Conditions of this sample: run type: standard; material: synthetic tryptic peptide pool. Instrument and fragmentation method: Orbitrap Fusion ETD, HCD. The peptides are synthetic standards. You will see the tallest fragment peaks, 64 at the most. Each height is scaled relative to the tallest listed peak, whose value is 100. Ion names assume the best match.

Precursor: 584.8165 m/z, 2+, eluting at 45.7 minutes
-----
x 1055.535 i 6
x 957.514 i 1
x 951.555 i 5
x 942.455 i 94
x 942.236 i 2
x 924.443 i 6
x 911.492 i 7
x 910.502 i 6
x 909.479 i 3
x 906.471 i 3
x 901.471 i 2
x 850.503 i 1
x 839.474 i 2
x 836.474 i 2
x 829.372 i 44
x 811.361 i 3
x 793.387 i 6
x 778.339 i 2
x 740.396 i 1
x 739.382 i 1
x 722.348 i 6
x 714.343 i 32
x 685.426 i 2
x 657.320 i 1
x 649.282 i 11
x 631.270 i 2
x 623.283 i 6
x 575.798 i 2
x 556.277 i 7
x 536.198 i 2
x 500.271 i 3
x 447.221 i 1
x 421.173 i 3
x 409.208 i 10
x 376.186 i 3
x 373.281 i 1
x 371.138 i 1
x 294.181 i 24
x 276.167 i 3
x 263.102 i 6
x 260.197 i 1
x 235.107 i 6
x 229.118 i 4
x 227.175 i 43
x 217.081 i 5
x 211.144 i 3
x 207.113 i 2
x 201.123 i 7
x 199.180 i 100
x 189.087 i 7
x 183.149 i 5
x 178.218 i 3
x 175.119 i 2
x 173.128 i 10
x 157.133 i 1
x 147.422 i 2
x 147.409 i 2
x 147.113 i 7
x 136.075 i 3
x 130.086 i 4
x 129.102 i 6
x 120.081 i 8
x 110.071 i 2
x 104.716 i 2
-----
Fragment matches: 147.113 is y1 +K, 294.181 is y2 +F, 409.208 is y3 +D, 556.277 is y4 +F, 657.320 is y5 +T, 714.343 is y6 +G, 829.372 is y7 +D, 942.455 is y8 +I, 1055.535 is y9 +I, 227.175 is b2 +LI, 129.102 is y1-H2O, 130.086 is y1-NH3, 811.361 is y7-H2O, 924.443 is y8-H2O, 199.180 is a2, 201.123 is int. ID-CO, 229.118 is int. ID, 421.173 is int. DGTF, 120.081 is immonium F
Plausible peptides:
- LIIDGTFDFK (99%)
Molecular formula: C56H85N11O16; Monoisotopic mass: 1167.6176 Da; Error: +0.7 ppm; Matched intensity: 73%; Stretches of unproven order: none
Probable co-eluting peptide: DFLAVMTDTR, 2+, precursor 584.79. Ions: 175.119 is y1, 263.102 is b2, 276.167 is y2, 376.186 is b3, 447.221 is b4, 623.283 is y5, 722.348 is y6, 793.387 is y7, 906.471 is y8